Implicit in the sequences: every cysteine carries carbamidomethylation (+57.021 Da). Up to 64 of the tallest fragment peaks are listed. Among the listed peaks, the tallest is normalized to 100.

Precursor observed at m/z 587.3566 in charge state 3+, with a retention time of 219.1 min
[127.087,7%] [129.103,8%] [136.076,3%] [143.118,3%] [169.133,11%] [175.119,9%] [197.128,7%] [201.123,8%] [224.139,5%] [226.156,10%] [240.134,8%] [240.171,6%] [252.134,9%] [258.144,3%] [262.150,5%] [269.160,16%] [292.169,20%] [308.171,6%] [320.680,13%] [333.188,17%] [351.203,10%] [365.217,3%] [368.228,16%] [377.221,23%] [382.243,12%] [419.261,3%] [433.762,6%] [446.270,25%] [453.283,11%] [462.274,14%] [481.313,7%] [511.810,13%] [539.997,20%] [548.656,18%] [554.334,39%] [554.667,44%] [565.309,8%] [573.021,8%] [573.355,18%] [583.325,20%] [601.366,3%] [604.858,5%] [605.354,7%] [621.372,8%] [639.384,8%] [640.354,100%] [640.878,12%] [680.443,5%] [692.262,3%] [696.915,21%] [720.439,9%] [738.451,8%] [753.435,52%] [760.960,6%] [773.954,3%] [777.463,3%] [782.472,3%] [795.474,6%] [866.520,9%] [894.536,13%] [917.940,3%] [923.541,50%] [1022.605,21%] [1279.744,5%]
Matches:
1. (+43.01)-VPKIASVVGILGHLASR [99%]
Calculated mass: 1759.0468 Da
Mass error: +0.6 ppm
Bond coverage: 16 of 16
Observed mass: 1759.048 Da
Stretches of unproven order: none
Peak annotations: 175.119: y(1) | 262.150: y(2) | 333.188: y(3) | 446.270: y(4) | 583.325: y(5) | 292.169: y(5)^2 | 640.354: y(6) | 320.680: y(6)^2 | 753.435: y(7) | 377.221: y(7)^2 | 866.520: y(8) | 433.762: y(8)^2 | 923.541: y(9) | 462.274: y(9)^2 | 1022.605: y(10) | 511.810: y(10)^2 | 604.858: y(12)^2 | 1279.744: y(13) | 696.915: y(14)^2 | 760.960: y(15)^2 | 539.997: y(16)^3 | 240.134: b(2) | 368.228: b(3) | 481.313: b(4) | 639.384: b(6) | 738.451: b(7) | 419.261: b(8)^2 | 894.536: b(9) | 351.203: b(3)-NH3 | 621.372: b(6)-H2O | 720.439: b(7)-H2O | 226.156: int PK | 258.144: int ASV | 308.171: int LGH | 605.354: y(12)^2 isotope

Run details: Sample origin: Homo sapiens. Conditions of this sample: strain: LoVo. Protein digestion was performed with trypsin. Fragmentation was carried out by HCD.